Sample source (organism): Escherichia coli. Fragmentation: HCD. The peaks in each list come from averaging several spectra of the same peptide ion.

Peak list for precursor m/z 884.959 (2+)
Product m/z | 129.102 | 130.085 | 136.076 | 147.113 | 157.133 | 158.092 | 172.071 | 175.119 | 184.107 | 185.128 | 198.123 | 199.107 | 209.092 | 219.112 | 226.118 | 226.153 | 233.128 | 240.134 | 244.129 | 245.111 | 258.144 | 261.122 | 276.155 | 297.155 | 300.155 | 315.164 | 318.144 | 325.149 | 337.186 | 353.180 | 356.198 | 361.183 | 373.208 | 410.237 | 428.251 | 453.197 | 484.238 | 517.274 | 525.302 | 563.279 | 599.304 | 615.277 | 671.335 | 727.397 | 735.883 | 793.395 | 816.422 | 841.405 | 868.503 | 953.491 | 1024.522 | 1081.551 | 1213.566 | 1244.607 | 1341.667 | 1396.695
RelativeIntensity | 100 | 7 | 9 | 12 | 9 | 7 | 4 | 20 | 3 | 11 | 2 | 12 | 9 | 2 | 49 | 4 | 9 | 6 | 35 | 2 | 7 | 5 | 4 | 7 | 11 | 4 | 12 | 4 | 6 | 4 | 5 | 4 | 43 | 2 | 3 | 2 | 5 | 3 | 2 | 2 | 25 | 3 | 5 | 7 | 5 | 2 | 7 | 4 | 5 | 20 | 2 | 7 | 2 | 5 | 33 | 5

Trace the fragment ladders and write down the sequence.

Neutral precursor mass: 1767.903 Da, from m/z 884.959 at charge 2+.

In the y series, reading runs from the C-terminus and begins at water plus a proton (19.018):
y1 147.113: +128.095 = K
y2 276.155: +129.042 = E
y3 373.208: +97.053 = P
y5 599.304: +226.096 = a gap consistent with E + P
y6 727.397: +128.093 = K
y8 953.491: +226.094 = a gap consistent with E + P
y9 1024.522: +71.031 = A
y10 1081.551: +57.029 = G
y11 1244.607: +163.056 = Y
y12 1341.667: +97.060 = P
Remainder from the last y ion to MH+: 427.24 = a stretch of undetermined residues

b-ion ladder, read starting at the N-terminus, from a single proton (1.007):
b2 185.128: +184.121 = a gap consistent with A + L/I
b3 300.155: +115.027 = D
b4 428.251: +128.096 = K
b5 525.302: +97.051 = P
b(n) 816.422: +291.120 = a gap consistent with Q + Y

The steps fix (184.121 Da)DKPYGA(226.094 Da)K(226.096 Da)PEK, where a mass stands for residues that they leave open.

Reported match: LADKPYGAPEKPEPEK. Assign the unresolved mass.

184.121: LA, 184.121 by calculation
226.094: PE, 226.095 by calculation
226.096: PE, 226.095 by calculation
Calculated mass 1767.904 Da; observed 1767.903 Da.

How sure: 0.99
Identified fragments: 129.102: y1-H2O, 130.085: y1-NH3, 136.076: Imm-Y, 147.113: y1, 157.133: a2, 185.128: b2, 226.118: int. GAP, 226.153: int. KP, 233.128: int. PY-CO, 244.129: int. DK, 258.144: y2-H2O, 261.122: int. PY, 276.155: y2, 300.155: b3, 315.164: int. ADK, 318.144: int. PYG, 373.208: y3, 410.237: b4-H2O, 428.251: b4, 453.197: int. PEPE, 484.238: y4-H2O, 525.302: b5, 599.304: y5, 615.277: int. PYGAPE, 671.335: y12^2, 727.397: y6, 816.422: b8, 953.491: y8, 1024.522: y9, 1081.551: y10, 1244.607: y11, 1341.667: y12